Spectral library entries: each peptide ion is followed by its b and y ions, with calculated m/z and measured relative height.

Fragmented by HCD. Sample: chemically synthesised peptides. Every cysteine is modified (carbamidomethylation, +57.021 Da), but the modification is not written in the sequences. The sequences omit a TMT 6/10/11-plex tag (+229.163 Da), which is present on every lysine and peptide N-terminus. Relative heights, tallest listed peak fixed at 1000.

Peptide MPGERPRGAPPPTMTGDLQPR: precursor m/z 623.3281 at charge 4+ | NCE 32
#1 175.119   158 y(1)
#2 272.172   105 y(2)
#3 393.709   53 y(7)++
#4 394.552   53 b(9)+++
#5 400.718   105 b(5)++
#6 426.903   263 b(10)+++
#7 459.254   1000 b(11)+++
#8 491.605   263 b(12)+++
#9 513.314   421 y(4)
#10 525.287   474 b(13)+++
#11 568.967   263 b(14)+++
#12 591.324   158 b(9)++
#13 602.650   316 b(15)+++
#14 606.806   53 y(11)++
#15 621.657   105 b(16)+++
#16 628.341   158 y(5)
#17 659.999   421 b(17)+++
#18 685.363   526 y(6)
#19 740.380   158 b(19)+++
#20 786.410   631 y(7)
#21 787.427   474 b(13)++
#22 852.947   105 b(14)++
#23 917.451   263 y(8)
#24 1018.499   158 y(9)
#25 1115.551   158 y(10)

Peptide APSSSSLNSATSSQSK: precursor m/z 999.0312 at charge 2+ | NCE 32
#1 301.207   1000 b(1)
#2 376.276   190 y(1)
#3 398.260   40 b(2)
#4 463.308   270 y(2)
#5 485.292   70 b(3)
#6 572.324   110 b(4)
#7 591.366   140 y(3)
#8 659.356   120 b(5)
#9 678.398   160 y(4)
#10 746.388   130 b(6)
#11 765.430   240 y(5)
#12 848.931   600 y(15)++
#13 859.472   120 b(7)
#14 866.478   280 y(6)
#15 937.515   150 y(7)
#16 973.515   130 b(8)
#17 1024.547   260 y(8)
#18 1060.547   70 b(9)
#19 1131.584   90 b(10)
#20 1138.590   230 y(9)
#21 1232.632   110 b(11)
#22 1251.674   100 y(10)
#23 1319.664   60 b(12)
#24 1406.696   40 b(13)
#25 1425.738   120 y(12)
#26 1512.770   80 y(13)
#27 1534.755   50 b(14)
#28 1621.787   60 b(15)
#29 1696.855   480 y(15)

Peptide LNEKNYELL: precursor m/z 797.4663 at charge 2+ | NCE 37
#1 132.102   10 y(1)
#2 245.186   30 y(2)
#3 343.254   220 b(1)
#4 457.297   110 b(2)
#5 472.302   110 b(4)++
#6 529.324   300 b(5)++
#7 586.340   120 b(3)
#8 610.856   280 b(6)++
#9 675.377   1000 b(7)++
#10 731.919   240 b(8)++
#11 943.598   10 b(4)
#12 1008.593   40 y(6)
#13 1057.641   30 b(5)
#14 1137.635   20 y(7)
#15 1251.678   70 y(8)
#16 1349.747   20 b(7)

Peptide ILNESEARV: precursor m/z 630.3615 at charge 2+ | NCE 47
#1 118.086   50 y(1)
#2 274.187   80 y(2)
#3 343.254   1000 b(1)
#4 345.224   600 y(3)
#5 456.338   550 b(2)
#6 561.299   250 y(5)
#7 570.381   510 b(3)
#8 699.424   400 b(4)
#9 786.456   220 b(5)
#10 804.385   60 y(7)
#11 915.498   190 b(6)
#12 917.469   130 y(8)
#13 986.536   90 b(7)